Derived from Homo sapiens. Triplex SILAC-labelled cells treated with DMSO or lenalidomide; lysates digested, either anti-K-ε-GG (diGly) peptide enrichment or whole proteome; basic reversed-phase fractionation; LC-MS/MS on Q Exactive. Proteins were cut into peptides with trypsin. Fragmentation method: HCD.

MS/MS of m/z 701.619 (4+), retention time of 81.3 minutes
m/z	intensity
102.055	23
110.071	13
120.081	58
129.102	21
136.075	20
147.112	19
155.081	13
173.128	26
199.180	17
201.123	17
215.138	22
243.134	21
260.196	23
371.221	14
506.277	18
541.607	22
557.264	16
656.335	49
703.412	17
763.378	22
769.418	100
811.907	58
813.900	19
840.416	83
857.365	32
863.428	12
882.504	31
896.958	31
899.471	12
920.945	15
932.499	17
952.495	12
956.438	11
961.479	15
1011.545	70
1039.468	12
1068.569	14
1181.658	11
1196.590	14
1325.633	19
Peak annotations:
b7 769.418
y14(2+) 840.416
b9 1011.545
y13(2+) 811.907
b6 656.335
y15(2+) 896.958
b8 882.504
int(SI-CO) 173.128
y2 260.196
imm E 102.055
y12(2+) 763.378
int(LE-CO) 215.138
y13(3+) 541.607
y1-H2O 129.102
int(LE) 243.134
imm Y 136.075
y10 1325.633
y1 147.112
b9(2+) 506.277
int(SI) 201.123
b5 557.264
y16(2+) 961.479
y9 1196.590
int(GP) 155.081
b11 1181.658
Suggested sequence: LGRDDVLLELGPSIEEDC[+57.0215]QKYILK (very strong, 99%)
PTMs: carbamidomethylation on C18 | Elemental formula: C123H203N31O41S | Intensity explained: 74% | Cleavages seen: 12 of 23 | From protein: Myeloid differentiation primary response protein MyD88 (MYD88, Q99836) | Protein positions: 96-119 | Organism: Homo sapiens | Measured neutral mass: 2802.447 Da